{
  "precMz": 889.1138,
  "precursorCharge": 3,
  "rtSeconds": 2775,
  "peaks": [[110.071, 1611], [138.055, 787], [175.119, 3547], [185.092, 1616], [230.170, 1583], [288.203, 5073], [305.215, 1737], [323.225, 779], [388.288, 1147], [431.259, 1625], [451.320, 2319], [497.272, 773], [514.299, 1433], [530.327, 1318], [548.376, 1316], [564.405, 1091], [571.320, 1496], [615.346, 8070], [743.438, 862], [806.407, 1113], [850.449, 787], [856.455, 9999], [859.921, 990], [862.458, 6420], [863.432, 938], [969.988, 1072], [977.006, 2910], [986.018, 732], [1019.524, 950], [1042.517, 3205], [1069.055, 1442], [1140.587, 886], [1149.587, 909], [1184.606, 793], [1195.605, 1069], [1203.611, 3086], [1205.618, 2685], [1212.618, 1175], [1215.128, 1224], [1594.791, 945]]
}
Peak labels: 175.119 (y1); 288.203 (y2); 514.299 (y4); 615.346 (y5); 1042.517 (y9); 806.407 (y14^2+); 863.432 (y15^2+); 969.988 (y17^2+); 1019.524 (y18^2+); 1069.055 (y19^2+); 497.272 (y4-NH3); 1594.791 (y14-NH3); 431.259 (b2-H3PO4); 530.327 (b3-H3PO4); 743.438 (b5-H3PO4); 977.006 (b16-H3PO4^2+); 1140.587 (b19-H3PO4^2+); 856.455 (p-H3PO4^3+); 305.215 (intact tag)
Best candidate: [TMTpro]-GS[Phospho]VVNVNPTNTRPQSDTPEIR
Probability correct: 99%
Modifications: a TMTpro tag on the N-terminus and phosphorylation on S2
Matched intensity: 59%
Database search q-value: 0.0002
Organism: Homo sapiens
Order not shown by the fragments: G1-S2, N5-V6, P8-R12, P13-D16, P18-E19

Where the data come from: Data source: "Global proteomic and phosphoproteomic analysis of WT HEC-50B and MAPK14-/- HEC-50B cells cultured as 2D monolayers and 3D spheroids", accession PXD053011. The origin of the sample is Homo sapiens. CSK lysis, reduction/alkylation, LysC/trypsin digestion, TMTpro 16plex labelling, pooling, high pH reversed-phase fractionation, Fe-NTA phosphopeptide enrichment; nanoLC on Aurora C18, 100 min gradient, Orbitrap Exploris 480 turboTMTpro, HCD. Conditions of this sample: strain: HEC-50B; material: cells; time: 12 days culture; extract: phosphopeptides (Fe-NTA enrichment); mixed conditions: wild type and MAPK14 knockout, 2D monolayer and 3D spheroid; fraction: 4. Enzymatic digestion was performed using trypsin. These are HCD spectra acquired on Orbitrap Exploris 480.